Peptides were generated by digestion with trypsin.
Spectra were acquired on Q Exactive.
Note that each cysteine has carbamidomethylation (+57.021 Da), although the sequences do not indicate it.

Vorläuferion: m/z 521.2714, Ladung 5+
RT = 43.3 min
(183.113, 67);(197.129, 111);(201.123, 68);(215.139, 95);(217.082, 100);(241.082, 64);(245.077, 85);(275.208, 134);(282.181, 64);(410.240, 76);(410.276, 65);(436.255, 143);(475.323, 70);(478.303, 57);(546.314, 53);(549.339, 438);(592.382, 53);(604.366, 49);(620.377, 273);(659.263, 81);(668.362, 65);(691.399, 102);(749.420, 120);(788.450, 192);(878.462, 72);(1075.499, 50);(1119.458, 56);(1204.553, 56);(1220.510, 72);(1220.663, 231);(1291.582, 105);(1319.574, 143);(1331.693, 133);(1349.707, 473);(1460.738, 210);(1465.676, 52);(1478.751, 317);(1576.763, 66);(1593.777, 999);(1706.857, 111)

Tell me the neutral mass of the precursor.
2601.321 Da, obtained as 5 × (m/z − 1.00728).

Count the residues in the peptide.
22 residues long.

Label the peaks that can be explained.
201.123 is a2, 217.082 is internal SE, 245.077 is internal DE, 275.208 is y2, 282.181 is internal PLA, 410.276 is internal KPLA, 436.255 is b4-H2O, 475.323 is y4, 546.314 is y9²⁺, 549.339 is b5-H2O, 604.366 is y5, 620.377 is b6-H2O, 691.399 is y6, 749.420 is b7-H2O, 788.450 is y7, 878.462 is b8-H2O, 1220.663 is y10, 1331.693 is y11-H2O, 1349.707 is y11, 1460.738 is y12-H2O, 1478.751 is y12, 1593.777 is y13, 1706.857 is y14

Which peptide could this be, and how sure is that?
EVKPLAEEIDEEERFPSETVKK
Certainty: firm

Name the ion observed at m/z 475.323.
The signal at m/z 475.323 corresponds to y4, namely the last 4 residues (TVKK), charge 1+.

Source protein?
Cyclohex-1-ene-1-carbonyl-CoA dehydrogenase (bcd, A0A0B7GY05, Treponema phagedenis), residues 23 to 44.

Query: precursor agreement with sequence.
The computed m/z is 521.2708; the error is therefore +1.2 ppm.